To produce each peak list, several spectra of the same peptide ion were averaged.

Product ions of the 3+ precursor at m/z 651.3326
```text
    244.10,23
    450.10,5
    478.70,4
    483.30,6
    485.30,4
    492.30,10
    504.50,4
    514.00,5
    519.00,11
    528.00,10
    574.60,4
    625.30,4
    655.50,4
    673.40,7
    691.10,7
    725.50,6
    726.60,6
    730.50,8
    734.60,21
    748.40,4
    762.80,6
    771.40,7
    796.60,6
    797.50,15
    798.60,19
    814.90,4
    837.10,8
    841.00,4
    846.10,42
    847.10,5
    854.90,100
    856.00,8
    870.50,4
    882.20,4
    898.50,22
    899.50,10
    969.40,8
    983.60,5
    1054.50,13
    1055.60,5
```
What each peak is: 244.10 (y2 or b2), 485.30 (y5), 492.30 (b9++), 519.00 (b10-H2O++), 528.00 (b10++), 625.30 (b6-NH3), 673.40 (y7), 691.10 (b14++), 734.60 (b15++), 762.80 (b16++), 771.40 (b7), 798.60 (b17++), 846.10 (b18-H2O++ or y18-H2O++), 854.90 (y18++ or b18++), 870.50 (b8), 898.50 (y10), 899.50 (y10 M+1), 969.40 (y11), 983.60 (b9), 1054.50 (b10), 1055.60 (b10 M+1)
Proposed peptide: DQRGANEVIAPGATSGALPQ [99%]
Theoretical neutral mass: 1950.9759 Da; Backbone bonds with an ion: 9 of 19; From protein: Mitochondrial import receptor subunit tom22 (tom22, O13813); Protein's organism: Schizosaccharomyces pombe; Order taken from the database: D1-E7, P11-A13, L18-Q20

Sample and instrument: Organism: Schizosaccharomyces pombe. The data were collected using CID fragmentation. Low-resolution MS/MS; allow 0.5 m/z on fragment masses.